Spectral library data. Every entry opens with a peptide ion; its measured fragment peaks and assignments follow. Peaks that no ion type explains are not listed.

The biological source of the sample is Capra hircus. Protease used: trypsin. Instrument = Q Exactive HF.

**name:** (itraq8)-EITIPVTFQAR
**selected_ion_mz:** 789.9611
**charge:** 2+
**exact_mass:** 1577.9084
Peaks
101.071:7.7 (imm. Q)
112.087:5.5 (imm. R-NH3)
158.092:9.5 (y1-NH3)
169.134:10.7 (int PV-CO)
175.119:37.8 (y1)
197.129:13.4 (int PV)
246.156:6.6 (y2)
276.135:5.8 (int FQ)
280.166:11.5 (int PVT-H2O)
298.177:18.4 (int PVT)
357.188:6.5 (y3-NH3)
374.217:5.9 (y3)
377.182:8.1 (int TFQ)
406.258:11.4 (a1)
434.252:100.0 (b1)
445.244:6.6 (int PVTF)
504.254:5.3 (y4-NH3)
519.342:8.1 (a2)
521.284:7.8 (y4)
547.337:23.3 (b2)
573.302:9.5 (int PVTFQ)
622.331:9.3 (y5)
630.374:28.7 (b3-H2O)
644.341:6.7 (int PVTFQA)
648.384:28.8 (b3)
721.400:5.3 (y6)
743.459:10.6 (b4-H2O)
761.468:20.0 (b4)
801.425:21.3 (y7-NH3)
818.453:87.6 (y7)
931.534:19.8 (y8)
1032.585:48.4 (y9)
1145.670:52.9 (y10)
//
Estimated probability: 99%

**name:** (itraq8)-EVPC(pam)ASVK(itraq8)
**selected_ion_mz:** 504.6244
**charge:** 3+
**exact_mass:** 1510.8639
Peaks
102.055:4.0 (imm. E)
159.077:2.4 (int AS)
187.108:2.6 (int SV)
218.096:2.0 (int C(pam)A-CO)
244.112:26.2 (int PC(pam)-CO)
246.091:2.1 (int C(pam)A)
272.107:9.1 (int PC(pam))
305.208:10.6 (intact tag)
406.256:6.5 (a1)
430.175:2.4 (int PC(pam)AS)
434.251:100.0 (b1)
451.314:48.6 (y1)
515.312:2.1 (b2-H2O)
533.320:77.2 (b2)
550.384:9.9 (y2)
630.370:2.5 (b3)
637.414:14.4 (y3)
690.444:1.9 (y4-H2O)
708.454:8.3 (y4)
776.425:2.1 (a4)
804.422:3.3 (b4)
882.498:2.7 (y5)
944.471:1.9 (b6-H2O)
//
Estimated probability: 90%

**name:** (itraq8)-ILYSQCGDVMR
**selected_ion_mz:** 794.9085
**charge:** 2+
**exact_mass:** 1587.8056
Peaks
101.071:49.7 (imm. Q)
136.076:32.9 (imm. Y)
175.119:89.6 (y1)
289.133:24.5 (y2-NH3)
390.300:19.4 (a1)
405.228:91.7 (y3)
418.294:97.1 (b1)
531.380:35.8 (b2)
895.377:34.6 (y8)
1058.432:57.2 (y9)
1171.520:100.0 (y10)
//
Estimated probability: 99%

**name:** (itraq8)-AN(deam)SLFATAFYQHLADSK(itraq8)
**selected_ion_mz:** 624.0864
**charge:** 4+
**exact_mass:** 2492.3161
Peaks
101.072:9.1 (imm. Q)
110.071:55.0 (imm. H)
136.076:24.5 (imm. Y)
145.098:18.6 (int AT-CO)
155.082:10.5 (int AT-H2O)
173.092:14.6 (int AT)
191.119:14.4 (int FA-CO)
219.114:13.1 (int FA)
223.156:8.5 (int HL-CO)
251.151:13.4 (int HL)
292.130:8.3 (int YQ)
305.209:16.1 (intact tag)
376.246:24.7 (b1)
429.187:5.4 (int YQH)
437.213:6.6 (int HLAD)
451.317:14.3 (y1)
487.780:12.2 (y6²⁺)
491.273:58.6 (b2)
538.347:36.8 (y2)
543.295:6.4 (y7-NH3²⁺)
550.311:9.9 (a3)
560.295:39.1 (b3-H2O)
578.305:100.0 (b3)
653.372:22.0 (y3)
663.394:26.0 (a4)
673.380:24.4 (b4-H2O)
691.389:74.2 (b4)
706.880:6.4 (y9²⁺)
724.412:40.7 (y4)
837.501:23.5 (y5)
838.466:27.8 (b5)
909.495:8.1 (b6)
974.545:15.4 (y6)
//
Estimated probability: 99%

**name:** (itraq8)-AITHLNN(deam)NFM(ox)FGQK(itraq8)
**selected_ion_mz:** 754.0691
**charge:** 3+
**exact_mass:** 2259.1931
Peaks
110.071:100.0 (imm. H)
211.118:3.4 (int TH-CO)
230.077:3.7 (int NN(deam))
239.114:6.6 (int TH)
251.150:4.6 (int HL)
295.111:4.5 (int FM(ox))
352.198:3.4 (int ITH)
355.216:12.3 (b4-H2O²⁺)
364.222:32.8 (b4²⁺)
376.245:45.4 (b1)
420.763:8.9 (b5²⁺)
451.314:24.5 (y1)
461.334:5.6 (a2)
477.784:17.1 (b6²⁺)
489.329:35.7 (b2)
535.300:9.8 (b7²⁺)
562.352:3.7 (y2-NH3)
572.368:30.7 (b3-H2O)
583.811:5.8 (b8-NH3²⁺)
590.376:43.9 (b3)
592.322:12.7 (b8²⁺)
636.395:20.8 (y3)
665.851:5.9 (b9²⁺)
699.442:7.9 (a4)
709.423:3.4 (b4-H2O)
727.440:19.4 (b4)
783.464:13.3 (y4)
840.519:5.6 (b5)
866.504:8.9 (y5-CH4SO)
954.572:5.0 (b6)
1013.568:3.1 (y6-CH4SO)
1127.613:4.2 (y7-CH4SO)
//
Estimated probability: 85%
Also possible: (itraq8)-AITHLNNN(deam)FM(ox)FGQK(itraq8) (10%)